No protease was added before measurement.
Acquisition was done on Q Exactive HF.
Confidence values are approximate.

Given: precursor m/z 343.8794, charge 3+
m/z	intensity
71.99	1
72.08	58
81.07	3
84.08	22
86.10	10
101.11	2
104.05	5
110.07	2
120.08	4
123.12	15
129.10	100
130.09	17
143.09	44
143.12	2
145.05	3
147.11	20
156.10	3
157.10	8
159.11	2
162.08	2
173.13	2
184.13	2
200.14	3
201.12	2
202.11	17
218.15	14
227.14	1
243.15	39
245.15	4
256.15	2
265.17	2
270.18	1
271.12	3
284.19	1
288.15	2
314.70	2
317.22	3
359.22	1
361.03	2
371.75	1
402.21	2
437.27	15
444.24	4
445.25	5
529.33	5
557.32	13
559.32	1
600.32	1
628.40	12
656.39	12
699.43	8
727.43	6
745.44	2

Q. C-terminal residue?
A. Lysine (K).

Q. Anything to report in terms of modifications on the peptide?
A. No.

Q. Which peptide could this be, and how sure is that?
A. GVMRVGLVAK
Confidence: almost certain

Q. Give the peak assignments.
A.
72.08: immonium V
84.08: immonium K-NH3
86.10: immonium L/I
101.11: immonium K
104.05: immonium M
129.10: a2+
130.09: y1-NH3+
147.11: y1+
157.10: b2+
159.11: y3++
200.14: y2-H2O+
201.12: y2-NH3+
218.15: y2+
270.18: VGL internal
288.15: MR internal
317.22: y3+
371.75: y7++
437.27: y8++
444.24: b4+
600.32: b6+

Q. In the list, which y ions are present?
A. y1, y2, y3, y7 and y8.